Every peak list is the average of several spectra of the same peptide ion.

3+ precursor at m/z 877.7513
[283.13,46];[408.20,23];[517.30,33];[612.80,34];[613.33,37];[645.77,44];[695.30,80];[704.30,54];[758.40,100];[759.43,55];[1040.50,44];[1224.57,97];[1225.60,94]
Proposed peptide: GSHAHSGPTSAGSSSVPSPGQPGSPSVSK
Estimated probability: 60%
Not ruled out: something else [40%]
Identified fragments:
* 408.20 = b14(3+)
* 517.30 = y5
* 612.80 = y13(2+)
* 645.77 = b15-18(2+)
* 695.30 = b16-18(2+)
* 704.30 = b16(2+)
* 758.40 = y8
* 759.43 = y8 13C
* 1040.50 = y11
* 1224.57 = y13
* 1225.60 = y13 13C

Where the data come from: Species sampled: Rattus norvegicus. The peptide ions were fragmented by CID. The fragment scans are low resolution (about ±0.5 m/z).